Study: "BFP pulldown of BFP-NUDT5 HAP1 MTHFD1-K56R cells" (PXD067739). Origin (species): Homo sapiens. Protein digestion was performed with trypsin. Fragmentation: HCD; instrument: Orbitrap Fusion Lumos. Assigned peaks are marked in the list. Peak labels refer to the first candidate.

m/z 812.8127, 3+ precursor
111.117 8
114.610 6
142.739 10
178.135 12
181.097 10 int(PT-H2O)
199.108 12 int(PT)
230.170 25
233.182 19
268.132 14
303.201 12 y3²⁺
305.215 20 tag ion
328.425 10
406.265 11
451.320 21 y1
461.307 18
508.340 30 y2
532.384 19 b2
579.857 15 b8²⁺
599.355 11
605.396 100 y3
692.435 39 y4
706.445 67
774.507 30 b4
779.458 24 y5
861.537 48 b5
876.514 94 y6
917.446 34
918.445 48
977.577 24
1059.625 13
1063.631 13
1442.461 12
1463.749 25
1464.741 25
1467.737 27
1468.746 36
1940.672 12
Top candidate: VK[TMTpro]LESPTVSTLTPSSPGK[TMTpro], very strong
PTMs: a TMTpro tag on K2 and a TMTpro tag on K18
Molecular formula: C96[13C]14H188N22[15N]4O34
Protein match: Pyrroline-5-carboxylate reductase 2 (PYCR2, Q96C36)
Protein positions: 290-307
Species: Homo sapiens
Observed mass: 2435.416 Da
Order taken from the database: V1-K2, L3-E4, P6-V8, S9-T12